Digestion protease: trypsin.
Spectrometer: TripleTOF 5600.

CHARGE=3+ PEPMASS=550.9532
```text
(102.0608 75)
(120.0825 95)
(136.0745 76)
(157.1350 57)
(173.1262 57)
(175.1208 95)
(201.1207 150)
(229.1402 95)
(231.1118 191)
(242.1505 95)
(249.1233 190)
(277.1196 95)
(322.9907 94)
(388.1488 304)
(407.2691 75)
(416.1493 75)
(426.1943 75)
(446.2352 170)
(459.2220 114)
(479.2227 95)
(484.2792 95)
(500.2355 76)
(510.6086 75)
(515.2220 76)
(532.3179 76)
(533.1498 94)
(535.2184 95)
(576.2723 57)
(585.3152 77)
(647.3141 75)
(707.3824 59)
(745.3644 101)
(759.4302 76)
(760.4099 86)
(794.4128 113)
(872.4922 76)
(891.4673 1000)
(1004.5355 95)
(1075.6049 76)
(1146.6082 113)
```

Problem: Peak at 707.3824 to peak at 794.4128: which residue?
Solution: For a gap of 87.0304, the match is serine (S), with residue mass 87.0320.

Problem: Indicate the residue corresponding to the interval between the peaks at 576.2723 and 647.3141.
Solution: The match is alanine (A): gap 71.0418, residue mass 71.0371.

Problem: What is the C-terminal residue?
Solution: Residue: lysine (K).

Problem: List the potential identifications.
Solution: EFEVAALPSYHFLK
Assignment confidence: 99%

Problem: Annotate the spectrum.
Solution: 891.4673 y7, 388.1488 b3-H2O, 249.1233 a2, 446.2352 y7(2+), 1146.6082 y10, 794.4128 y6, 745.3644 internal-PSYHFL, 120.0825 Imm-F, 242.1505 internal-VAA, 277.1196 b2, 136.0745 Imm-Y, 1075.6049 y9, 407.2691 y3, 647.3141 b6, 707.3824 y5, 576.2723 b5

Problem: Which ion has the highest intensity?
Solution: m/z 891.4673, ion y7, the last 7 residues (PSYHFLK), charge 1+.

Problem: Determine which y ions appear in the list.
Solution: y3, y5, y6, y7, y9 and y10.